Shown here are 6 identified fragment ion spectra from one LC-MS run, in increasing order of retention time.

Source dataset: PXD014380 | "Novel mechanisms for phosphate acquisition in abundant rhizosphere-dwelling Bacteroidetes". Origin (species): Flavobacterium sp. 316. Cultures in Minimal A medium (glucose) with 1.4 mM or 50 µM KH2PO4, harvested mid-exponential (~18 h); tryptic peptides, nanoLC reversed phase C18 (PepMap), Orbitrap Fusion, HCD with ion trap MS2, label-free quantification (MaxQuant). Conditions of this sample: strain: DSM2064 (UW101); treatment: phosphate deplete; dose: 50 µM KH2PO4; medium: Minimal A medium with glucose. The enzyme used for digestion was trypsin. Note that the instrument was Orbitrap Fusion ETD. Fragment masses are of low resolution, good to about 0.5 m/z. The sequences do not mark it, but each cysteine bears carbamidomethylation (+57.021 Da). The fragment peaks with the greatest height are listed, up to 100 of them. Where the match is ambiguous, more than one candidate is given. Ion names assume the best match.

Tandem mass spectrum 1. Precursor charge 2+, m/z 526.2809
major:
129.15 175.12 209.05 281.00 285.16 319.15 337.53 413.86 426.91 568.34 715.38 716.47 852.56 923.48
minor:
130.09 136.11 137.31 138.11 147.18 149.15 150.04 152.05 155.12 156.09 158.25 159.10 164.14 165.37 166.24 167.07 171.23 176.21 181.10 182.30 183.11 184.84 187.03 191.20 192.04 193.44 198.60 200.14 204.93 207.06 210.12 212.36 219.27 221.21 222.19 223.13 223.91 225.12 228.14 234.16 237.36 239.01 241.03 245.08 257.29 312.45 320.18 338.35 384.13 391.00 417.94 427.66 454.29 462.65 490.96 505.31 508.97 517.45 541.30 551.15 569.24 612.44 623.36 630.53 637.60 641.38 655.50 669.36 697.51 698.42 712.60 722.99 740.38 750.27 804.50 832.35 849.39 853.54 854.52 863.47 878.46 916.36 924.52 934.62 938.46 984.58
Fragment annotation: y1 at 175.12 | y4 at 454.29 | y5 at 568.34 | y6 at 715.38 | y7 at 852.56 | y7 2+ at 426.91 | y8 at 923.48 | b2 at 200.14 | b6 at 669.36 | b7 at 740.38 | y6-NH3 at 698.42 | b2-H2O at 182.30 | b3-H2O at 319.15 | precursor-H2O 2+ at 517.45 | y5 isotope at 569.24 | y6 isotope at 716.47 | y7 isotope at 853.54 | y8 isotope at 924.52
Proposed peptide: KAHFNAAHR, 0.99
Share of listed intensity explained: 48% | Order not fixed by the main ion series: none

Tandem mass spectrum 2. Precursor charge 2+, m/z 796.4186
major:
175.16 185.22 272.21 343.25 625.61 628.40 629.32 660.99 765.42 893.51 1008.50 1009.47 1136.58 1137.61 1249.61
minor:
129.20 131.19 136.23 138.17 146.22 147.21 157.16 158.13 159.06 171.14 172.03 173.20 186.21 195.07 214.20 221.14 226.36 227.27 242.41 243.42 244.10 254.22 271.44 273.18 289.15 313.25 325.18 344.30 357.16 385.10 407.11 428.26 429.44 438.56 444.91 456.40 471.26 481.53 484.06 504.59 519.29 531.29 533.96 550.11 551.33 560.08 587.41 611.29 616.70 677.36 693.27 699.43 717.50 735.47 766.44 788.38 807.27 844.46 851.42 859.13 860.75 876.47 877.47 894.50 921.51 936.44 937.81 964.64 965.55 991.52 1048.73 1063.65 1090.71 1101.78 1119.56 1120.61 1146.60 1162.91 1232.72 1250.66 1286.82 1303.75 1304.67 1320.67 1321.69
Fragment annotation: y1 at 175.16 | y2 at 289.15 | y4 at 531.29 | y5 at 628.40 | y6 at 765.42 | y7 at 893.51 | y8 at 1008.50 | y9 at 1136.58 | y10 at 1249.61 | y10 2+ at 625.61 | y11 at 1320.67 | y11 2+ at 660.99 | y12 2+ at 717.50 | b2 at 159.06 | b3 at 272.21 | b4 at 343.25 | b5 at 456.40 | b7 at 699.43 | b9 at 964.64 | y1-H2O at 157.16 | y5-NH3 at 611.29 | y7-NH3 at 876.47 | y8-NH3 at 991.52 | y9-NH3 at 1119.56 | y10-NH3 at 1232.72 | b3-H2O at 254.22 | b4-H2O at 325.18 | a2 at 131.19 | a3 at 244.10 | a5 at 428.26 | precursor-NH3 2+ at 788.38 | y5 isotope at 629.32 | y6 isotope at 766.44 | y7-NH3 isotope at 877.47 | y7 isotope at 894.50 | y8 isotope at 1009.47 | y9-NH3 isotope at 1120.61 | y9 isotope at 1137.61 | y10 isotope at 1250.66 | y11 isotope at 1321.69
Proposed peptide: SAIALQDQHPNKNR, 0.99
Share of listed intensity explained: 70% | Order not fixed by the main ion series: S1-A2, N11-K12

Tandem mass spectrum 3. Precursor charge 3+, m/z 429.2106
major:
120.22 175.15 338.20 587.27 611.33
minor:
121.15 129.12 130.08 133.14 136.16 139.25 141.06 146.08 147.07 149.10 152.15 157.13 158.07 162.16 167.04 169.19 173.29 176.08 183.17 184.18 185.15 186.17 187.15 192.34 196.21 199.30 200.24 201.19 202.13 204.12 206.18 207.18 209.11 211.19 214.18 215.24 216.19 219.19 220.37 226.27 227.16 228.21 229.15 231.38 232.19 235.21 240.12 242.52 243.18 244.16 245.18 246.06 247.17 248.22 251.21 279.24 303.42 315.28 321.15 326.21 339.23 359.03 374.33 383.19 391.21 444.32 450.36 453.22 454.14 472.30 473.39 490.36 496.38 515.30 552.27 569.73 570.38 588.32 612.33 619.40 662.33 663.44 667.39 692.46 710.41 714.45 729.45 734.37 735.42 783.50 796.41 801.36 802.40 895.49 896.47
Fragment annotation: y1 at 175.15 | y2 at 338.20 | y3 at 453.22 | y3 2+ at 227.16 | y4 at 552.27 | y5 at 667.39 | y6 at 796.41 | y7 at 895.49 | y9 2+ at 569.73 | b2 at 235.21 | b3 at 391.21 | b4 at 490.36 | b5 at 619.40 | b6 at 734.37 | y1-H2O at 157.13 | y1-NH3 at 158.07 | y2-NH3 at 321.15 | b4-H2O at 472.30 | imm. F at 120.22 | imm. Y at 136.16 | y3 isotope at 454.14 | b4-H2O isotope at 473.39 | b6 isotope at 735.42 | y7 isotope at 896.47
Proposed peptide: FSRVEDVDYR, 0.99
Share of listed intensity explained: 50% | Order not fixed by the main ion series: none

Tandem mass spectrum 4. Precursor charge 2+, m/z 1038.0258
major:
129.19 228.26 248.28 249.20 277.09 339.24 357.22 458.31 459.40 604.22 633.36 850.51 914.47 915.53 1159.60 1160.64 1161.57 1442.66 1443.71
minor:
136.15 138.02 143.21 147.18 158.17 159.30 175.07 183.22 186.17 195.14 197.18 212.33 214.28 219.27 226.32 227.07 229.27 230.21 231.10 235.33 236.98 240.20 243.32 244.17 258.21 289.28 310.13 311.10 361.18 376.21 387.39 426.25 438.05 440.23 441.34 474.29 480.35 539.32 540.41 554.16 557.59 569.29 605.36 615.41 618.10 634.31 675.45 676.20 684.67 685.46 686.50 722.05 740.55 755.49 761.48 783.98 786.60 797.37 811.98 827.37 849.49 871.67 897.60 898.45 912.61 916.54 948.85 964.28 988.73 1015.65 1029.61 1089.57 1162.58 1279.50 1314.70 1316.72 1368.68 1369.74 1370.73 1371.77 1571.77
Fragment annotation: y1 at 147.18 | y7 at 914.47 | y8 at 1015.65 | y10 at 1159.60 | y13 at 1442.66 | y13 2+ at 722.05 | y14 at 1571.77 | y14 2+ at 786.60 | y15 2+ at 850.51 | b2 at 277.09 | b3 at 376.21 | b5 at 633.36 | y1-H2O at 129.19 | a2 at 249.20 | imm. Y at 136.15 | b5 isotope at 634.31 | y13 isotope at 1443.71
Proposed peptide: FEVKEPGEGSTAYTYIRK, 0.99
Share of listed intensity explained: 31% | Order not fixed by the main ion series: F1-E2, P6-E8, G9-S10, A12-R17

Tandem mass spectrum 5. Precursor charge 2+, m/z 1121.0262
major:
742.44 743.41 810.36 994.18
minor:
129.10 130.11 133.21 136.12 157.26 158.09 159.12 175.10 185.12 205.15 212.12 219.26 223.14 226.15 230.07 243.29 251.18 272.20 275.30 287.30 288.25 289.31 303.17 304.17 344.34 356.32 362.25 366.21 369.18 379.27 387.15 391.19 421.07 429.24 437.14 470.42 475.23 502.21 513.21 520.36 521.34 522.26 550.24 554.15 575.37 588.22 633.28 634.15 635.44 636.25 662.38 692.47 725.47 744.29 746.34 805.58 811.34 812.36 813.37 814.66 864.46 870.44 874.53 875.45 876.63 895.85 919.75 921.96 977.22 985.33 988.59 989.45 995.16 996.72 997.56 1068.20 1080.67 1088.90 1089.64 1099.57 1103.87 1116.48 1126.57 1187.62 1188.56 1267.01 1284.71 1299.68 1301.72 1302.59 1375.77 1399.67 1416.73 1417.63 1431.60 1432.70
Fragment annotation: y1 at 175.10 | y3 at 391.19 | y4 at 520.36 | y5 at 633.28 | y6 at 746.34 | y7 at 874.53 | y8 at 988.59 | y9 at 1116.48 | y10 at 1187.62 | y11 at 1301.72 | y12 at 1416.73 | b2 at 185.12 | b3 at 272.20 | b4 at 387.15 | b5 at 550.24 | y4-H2O at 502.21 | y9-NH3 at 1099.57 | y12-NH3 at 1399.67 | b4-H2O at 369.18 | a5 at 522.26 | a2 or y1-H2O at 157.26 | imm. Y at 136.12 | y4 isotope at 521.34 | y5 isotope at 634.15 | y7 isotope at 875.45 | y8 isotope at 989.45 | y10 isotope at 1188.56 | y12 isotope at 1417.63
Proposed peptide: AISDYM[Oxidation]KDNAQNQLLESER, 0.99
Share of listed intensity explained: 28% | Order not fixed by the main ion series: A1-I2, M6-K7, S17-E18

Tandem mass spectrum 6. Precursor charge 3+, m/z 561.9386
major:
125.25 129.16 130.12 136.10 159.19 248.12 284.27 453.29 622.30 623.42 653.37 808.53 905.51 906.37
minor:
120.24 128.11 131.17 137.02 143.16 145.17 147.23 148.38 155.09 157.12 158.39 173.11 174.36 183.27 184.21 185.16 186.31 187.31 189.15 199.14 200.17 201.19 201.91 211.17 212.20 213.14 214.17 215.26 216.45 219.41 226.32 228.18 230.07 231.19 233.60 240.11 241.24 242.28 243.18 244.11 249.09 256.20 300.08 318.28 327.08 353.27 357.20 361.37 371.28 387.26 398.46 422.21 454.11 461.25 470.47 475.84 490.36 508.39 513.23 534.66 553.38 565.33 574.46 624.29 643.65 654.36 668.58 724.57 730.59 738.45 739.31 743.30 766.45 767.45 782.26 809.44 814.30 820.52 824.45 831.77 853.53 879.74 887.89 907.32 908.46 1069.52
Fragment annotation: y1 at 147.23 | y2 at 248.12 | y4 at 508.39 | y5 at 565.33 | y6 at 622.30 | y7 at 808.53 | y8 at 905.51 | y8 2+ at 453.29 | y9 2+ at 534.66 | b3 at 228.18 | b4 at 357.20 | y1-H2O at 129.16 | y4-H2O at 490.36 | imm. Y at 136.10 | imm. W at 159.19 | y6 isotope at 623.42 | y7 isotope at 809.44 | y8 isotope at 906.37
Proposed peptide: GGLESATYPWGGPYTK, 0.99
Share of listed intensity explained: 42% | Order not fixed by the main ion series: G1-L3, S5-T7, P13-Y14